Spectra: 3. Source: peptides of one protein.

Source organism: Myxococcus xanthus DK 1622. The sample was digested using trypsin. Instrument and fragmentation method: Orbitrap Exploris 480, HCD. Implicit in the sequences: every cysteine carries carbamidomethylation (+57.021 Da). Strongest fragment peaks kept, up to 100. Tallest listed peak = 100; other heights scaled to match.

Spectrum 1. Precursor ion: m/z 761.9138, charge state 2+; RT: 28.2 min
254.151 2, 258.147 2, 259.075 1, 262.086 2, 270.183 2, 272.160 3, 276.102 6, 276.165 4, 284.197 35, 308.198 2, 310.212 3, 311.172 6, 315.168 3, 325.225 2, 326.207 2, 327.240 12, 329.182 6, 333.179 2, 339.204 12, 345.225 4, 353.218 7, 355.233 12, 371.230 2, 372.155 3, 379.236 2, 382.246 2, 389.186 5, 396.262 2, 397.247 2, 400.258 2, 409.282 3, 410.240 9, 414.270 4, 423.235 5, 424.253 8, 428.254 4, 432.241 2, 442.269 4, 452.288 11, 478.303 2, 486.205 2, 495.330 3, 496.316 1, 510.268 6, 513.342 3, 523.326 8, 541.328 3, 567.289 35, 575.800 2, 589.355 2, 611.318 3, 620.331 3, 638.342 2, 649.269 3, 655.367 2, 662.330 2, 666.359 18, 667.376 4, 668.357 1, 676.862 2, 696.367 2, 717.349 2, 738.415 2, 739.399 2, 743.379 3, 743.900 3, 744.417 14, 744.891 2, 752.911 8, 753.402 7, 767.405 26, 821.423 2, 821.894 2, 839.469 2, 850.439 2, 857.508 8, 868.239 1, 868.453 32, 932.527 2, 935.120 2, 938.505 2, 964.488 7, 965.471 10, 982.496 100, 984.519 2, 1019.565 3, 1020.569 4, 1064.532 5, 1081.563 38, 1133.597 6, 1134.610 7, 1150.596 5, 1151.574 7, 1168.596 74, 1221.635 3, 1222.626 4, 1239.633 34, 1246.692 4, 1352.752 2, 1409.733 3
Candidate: LGLASVNTTVGSFTR (prob. 99%)
Matched peaks:
254.151: LAS-18 internal
258.147: ASV internal
272.160: LAS internal
276.165: y2
284.197: b3
315.168: VNT internal
327.240: a4
329.182: GLAS internal
355.233: b4
371.230: LASV internal
414.270: a5
423.235: y3
424.253: b5-18
442.269: b5
510.268: y4
523.326: b6-18
567.289: y5
575.800: y11-18^2+
611.318: y12-18^2+
666.359: y6
676.862: y13^2+
696.367: y14-18^2+
738.415: b8-18
739.399: b8-17
752.911: parent-18^2+
753.402: parent-17^2+
767.405: y7
839.469: b9-18
850.439: y8-18
868.453: y8
964.488: y9-18
965.471: y9-17
982.496: y9
1064.532: y10-17
1081.563: y10
1150.596: y11-18
1151.574: y11-17
1168.596: y11
1239.633: y12
1409.733: y14

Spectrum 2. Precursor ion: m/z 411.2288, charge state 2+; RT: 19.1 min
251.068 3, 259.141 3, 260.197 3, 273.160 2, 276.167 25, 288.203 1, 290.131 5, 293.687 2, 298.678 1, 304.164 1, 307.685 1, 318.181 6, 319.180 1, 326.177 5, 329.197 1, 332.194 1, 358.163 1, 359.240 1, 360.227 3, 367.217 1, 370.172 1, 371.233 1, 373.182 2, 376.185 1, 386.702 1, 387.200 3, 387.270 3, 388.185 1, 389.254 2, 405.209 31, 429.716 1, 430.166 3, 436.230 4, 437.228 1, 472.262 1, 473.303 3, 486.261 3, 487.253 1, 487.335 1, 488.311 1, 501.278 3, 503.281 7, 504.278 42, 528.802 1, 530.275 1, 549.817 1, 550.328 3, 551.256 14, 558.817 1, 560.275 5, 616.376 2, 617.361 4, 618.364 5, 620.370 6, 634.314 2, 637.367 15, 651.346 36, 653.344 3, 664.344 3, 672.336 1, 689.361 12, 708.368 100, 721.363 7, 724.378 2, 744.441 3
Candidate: LGFVETR (prob. 99%)
Matched peaks:
259.141: y2-17
276.167: y2
304.164: GFV internal
318.181: b3
326.177: y5^2+
376.185: FVE internal
387.200: y3-18
388.185: y3-17
405.209: y3
487.253: y4-17
504.278: y4
634.314: y5-17
651.346: y5
708.368: y6

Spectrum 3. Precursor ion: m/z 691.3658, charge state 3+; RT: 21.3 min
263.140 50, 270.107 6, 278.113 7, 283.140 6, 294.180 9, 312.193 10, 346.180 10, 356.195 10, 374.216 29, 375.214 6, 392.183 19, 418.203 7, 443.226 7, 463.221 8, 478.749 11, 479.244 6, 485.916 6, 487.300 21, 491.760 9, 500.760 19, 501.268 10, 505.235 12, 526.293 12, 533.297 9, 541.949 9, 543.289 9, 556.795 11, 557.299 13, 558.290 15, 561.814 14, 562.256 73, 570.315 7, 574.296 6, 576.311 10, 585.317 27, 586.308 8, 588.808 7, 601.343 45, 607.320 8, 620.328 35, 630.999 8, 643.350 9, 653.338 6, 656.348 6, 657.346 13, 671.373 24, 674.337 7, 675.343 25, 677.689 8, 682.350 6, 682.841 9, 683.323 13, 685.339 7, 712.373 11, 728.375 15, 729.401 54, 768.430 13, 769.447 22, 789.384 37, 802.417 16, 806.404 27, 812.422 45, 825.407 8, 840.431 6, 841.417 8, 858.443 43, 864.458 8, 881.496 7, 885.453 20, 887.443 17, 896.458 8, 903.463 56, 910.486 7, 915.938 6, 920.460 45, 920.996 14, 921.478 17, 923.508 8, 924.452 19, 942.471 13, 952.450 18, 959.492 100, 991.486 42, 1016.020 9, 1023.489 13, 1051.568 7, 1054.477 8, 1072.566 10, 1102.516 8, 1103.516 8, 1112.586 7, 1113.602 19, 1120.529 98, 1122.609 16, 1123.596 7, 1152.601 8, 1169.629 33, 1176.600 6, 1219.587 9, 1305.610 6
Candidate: TMLGGKDVTPITEQNIQAR (prob. 99%)
Matched peaks:
294.180: TPI-18 internal
312.193: TPI internal
346.180: b3
356.195: QNI internal
374.216: y3
443.226: b9-18^2+
487.300: y4
491.760: b10-18^2+
500.760: b10^2+
557.299: b11^2+
576.311: y10-18^2+
585.317: y10^2+
601.343: y5
685.339: b7-18
712.373: y6-17
729.401: y6
802.417: b8
840.431: y7-18
841.417: y7-17
858.443: y7
885.453: b9-18
903.463: b9
942.471: y8-17
959.492: y8
1113.602: b11
1152.601: y10-17
1169.629: y10
Probable co-eluting peptide: YVEANWSSDAIK [z=2] - b2 263.140, b3 392.183, b4 463.221, y5 533.297, y6 620.328, y7 806.404, y9 991.486, y10 1120.529

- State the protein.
  Glutamine-dependent NAD(+) synthetase (nadE, Q1CXA5).

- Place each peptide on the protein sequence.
  LGLASVNTTVGSFTR (6-20), LGFVETR (192-198), TMLGGKDVTPITEQNIQAR (431-449).

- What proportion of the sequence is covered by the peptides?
  41 of 630 amino acid residues (7%).